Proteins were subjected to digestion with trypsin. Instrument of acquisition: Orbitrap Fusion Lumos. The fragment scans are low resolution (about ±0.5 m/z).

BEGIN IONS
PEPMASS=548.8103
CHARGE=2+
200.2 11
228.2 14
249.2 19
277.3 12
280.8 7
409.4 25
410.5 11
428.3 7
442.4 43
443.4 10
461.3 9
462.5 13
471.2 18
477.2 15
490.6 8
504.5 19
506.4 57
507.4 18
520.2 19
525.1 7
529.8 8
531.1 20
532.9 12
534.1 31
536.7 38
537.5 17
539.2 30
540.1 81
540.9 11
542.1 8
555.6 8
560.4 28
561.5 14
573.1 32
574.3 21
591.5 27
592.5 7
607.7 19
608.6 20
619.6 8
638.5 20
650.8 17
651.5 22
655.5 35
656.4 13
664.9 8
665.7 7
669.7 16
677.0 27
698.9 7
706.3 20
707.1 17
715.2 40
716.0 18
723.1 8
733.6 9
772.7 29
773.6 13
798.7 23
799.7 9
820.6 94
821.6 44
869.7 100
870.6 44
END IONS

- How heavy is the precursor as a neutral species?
  It is 1095.606 Da, since (m/z − 1.00728) × 2 gives that value.

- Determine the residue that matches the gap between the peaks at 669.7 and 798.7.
  The gap comes to 129.0. The residue that fits is glutamate (E), residue mass 129.0.

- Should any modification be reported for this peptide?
  No, none.

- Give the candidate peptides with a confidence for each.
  {"NIAENLPVRA": "99%"}

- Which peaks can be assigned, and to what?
  442.4 (y4), 555.6 (y5), 669.7 (y6), 798.7 (y7), 869.7 (y8), 228.2 (b2), 428.3 (b4), 655.5 (b6), 638.5 (b6-NH3), 200.2 (a2), 540.1 (p-H2O^2), 443.4 (y4+i), 656.4 (b6+i), 799.7 (y7+i), 870.6 (y8+i)

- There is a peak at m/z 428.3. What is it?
  That peak, m/z 428.3, is b4: the first 4 residues (NIAE), charge 1+.

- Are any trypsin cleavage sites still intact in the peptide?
  1 left uncut: after R9.

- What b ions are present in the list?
  b2, b4 and b6.

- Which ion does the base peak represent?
  The ion y8 gives the peak at m/z 869.7; it corresponds to the last 8 residues (AENLPVRA), charge 1+.